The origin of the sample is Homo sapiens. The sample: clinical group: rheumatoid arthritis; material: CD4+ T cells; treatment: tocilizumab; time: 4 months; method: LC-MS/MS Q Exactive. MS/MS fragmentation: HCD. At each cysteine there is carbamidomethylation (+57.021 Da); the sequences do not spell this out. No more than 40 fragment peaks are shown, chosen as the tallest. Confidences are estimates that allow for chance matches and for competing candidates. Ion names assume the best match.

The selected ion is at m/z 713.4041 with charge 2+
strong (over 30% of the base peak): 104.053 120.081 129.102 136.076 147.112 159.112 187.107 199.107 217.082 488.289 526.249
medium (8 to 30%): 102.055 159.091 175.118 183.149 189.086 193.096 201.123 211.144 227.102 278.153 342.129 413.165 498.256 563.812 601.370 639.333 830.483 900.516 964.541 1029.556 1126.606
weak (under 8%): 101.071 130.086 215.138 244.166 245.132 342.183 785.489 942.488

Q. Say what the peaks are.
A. 147.112 = y1 | 278.153 = y2 | 488.289 = y4 | 601.370 = y5 | 785.489 = y7 | 900.516 = y8 | 1029.556 = y9 | 1126.606 = y10 | 563.812 = y10++ | 187.107 = b2 | 129.102 = y1-H2O | 130.086 = y1-NH3 | 159.112 = a2 | 183.149 = internal LP-CO | 199.107 = internal PE-CO | 211.144 = internal LP | 227.102 = internal PE | 245.132 = internal LM | 342.129 = internal PED | 342.183 = internal PLM | 413.165 = internal PEDA | 526.249 = internal PEDAI | 639.333 = internal PEDAIL | 102.055 = immonium E | 104.053 = immonium M

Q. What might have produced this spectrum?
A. SVLPEDAILPLMK
Chance of being right: 99%
Not ruled out: none found